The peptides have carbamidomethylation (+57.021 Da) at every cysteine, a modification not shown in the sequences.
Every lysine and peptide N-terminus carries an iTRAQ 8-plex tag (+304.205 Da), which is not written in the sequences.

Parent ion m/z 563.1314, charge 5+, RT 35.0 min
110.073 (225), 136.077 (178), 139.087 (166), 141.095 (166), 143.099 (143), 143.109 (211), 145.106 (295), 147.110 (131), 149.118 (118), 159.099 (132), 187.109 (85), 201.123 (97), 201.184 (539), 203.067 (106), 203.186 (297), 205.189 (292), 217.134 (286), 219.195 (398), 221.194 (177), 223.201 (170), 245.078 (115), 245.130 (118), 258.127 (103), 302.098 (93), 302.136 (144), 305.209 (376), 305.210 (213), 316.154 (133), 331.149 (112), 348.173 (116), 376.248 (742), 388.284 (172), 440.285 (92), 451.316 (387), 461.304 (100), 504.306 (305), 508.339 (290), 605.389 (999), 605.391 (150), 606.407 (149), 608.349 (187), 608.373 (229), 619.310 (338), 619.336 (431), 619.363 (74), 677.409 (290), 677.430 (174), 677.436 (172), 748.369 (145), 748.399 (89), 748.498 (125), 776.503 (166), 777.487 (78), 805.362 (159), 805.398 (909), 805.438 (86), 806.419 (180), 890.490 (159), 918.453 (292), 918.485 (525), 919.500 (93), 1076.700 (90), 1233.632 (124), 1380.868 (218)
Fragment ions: 302.098 -> internal DEG | 302.136 -> internal SDV | 305.210 -> whole tag | 376.248 -> b1 | 451.316 -> y1 | 504.306 -> b2 | 508.339 -> y2 | 605.391 -> y3 | 619.336 -> b3 | 677.430 -> internal PFK | 748.369 -> b4 | 805.398 -> b5 | 890.490 -> a6 | 918.485 -> b6 | 1233.632 -> b9 | 1380.868 -> y7
Best hit: AQDEGLLSDVVPFKVPGK (confidence 99%)
Elemental formula: C107[13C]21H211N30[15N]3O36
Precursor mass error: -3.7 ppm
Explained intensity: 35%
Protein: Trifunctional enzyme subunit beta, mitochondrial (HADHB, A0ABI7XL76)
Position in protein: 290-307
Protein's organism: Felis catus
Precursor neutral mass: 2810.621 Da
Order not shown by the fragments: L7-D9, P12-V15

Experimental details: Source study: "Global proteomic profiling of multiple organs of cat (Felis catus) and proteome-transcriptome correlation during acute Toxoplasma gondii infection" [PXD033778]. The analysed material came from Felis catus. Tissue lysed in urea/thiourea, trypsin digestion, 8-plex iTRAQ labelling, SCX into 20 fractions, nanoLC on C18, TripleTOF 5600 data-dependent acquisition. Recorded for this sample: time: 7 days post-infection. Digestion enzyme: trypsin. MS used: TripleTOF 5600.